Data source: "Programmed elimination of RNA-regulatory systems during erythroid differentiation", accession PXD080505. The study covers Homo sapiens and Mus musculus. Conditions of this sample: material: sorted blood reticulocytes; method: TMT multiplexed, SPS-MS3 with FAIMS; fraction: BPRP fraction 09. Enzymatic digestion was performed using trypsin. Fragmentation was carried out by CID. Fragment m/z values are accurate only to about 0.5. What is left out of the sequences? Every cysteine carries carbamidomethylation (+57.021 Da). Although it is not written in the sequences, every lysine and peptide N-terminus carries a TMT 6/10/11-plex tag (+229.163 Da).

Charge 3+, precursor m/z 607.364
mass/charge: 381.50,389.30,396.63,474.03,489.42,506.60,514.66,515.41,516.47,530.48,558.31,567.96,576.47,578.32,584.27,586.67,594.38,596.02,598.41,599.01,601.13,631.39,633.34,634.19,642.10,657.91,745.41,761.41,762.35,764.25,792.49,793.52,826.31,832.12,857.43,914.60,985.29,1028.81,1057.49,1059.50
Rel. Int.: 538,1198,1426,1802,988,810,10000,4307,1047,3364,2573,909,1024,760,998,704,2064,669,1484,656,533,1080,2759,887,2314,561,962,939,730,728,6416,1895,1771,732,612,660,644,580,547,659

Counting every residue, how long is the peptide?
It contains 13 residues.

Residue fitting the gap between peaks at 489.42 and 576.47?
The distance between the peaks is 87.05, which fits the residue mass of serine (S), 87.03.

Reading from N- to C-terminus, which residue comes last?
Lysine (K)

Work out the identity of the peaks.
381.50 = y5++, 389.30 = y9+++, 474.03 = b7++, 489.42 = y2, 514.66 = y8++, 530.48 = b8++ or a3, 558.31 = b3, 576.47 = y3, 594.38 = b9++, 633.34 = y4, 634.19 = y4 isotope, 761.41 = y5, 792.49 = b5, 793.52 = b5 isotope, 857.43 = y6-NH3, 914.60 = y7-NH3, 1028.81 = y8, 1059.50 = b8

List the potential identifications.
#1 QTVPHPGIQGSLK (near certain, 99%)

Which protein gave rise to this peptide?
Uroporphyrinogen-III synthase (Uros, P51163, Mus musculus), residues 169 to 181.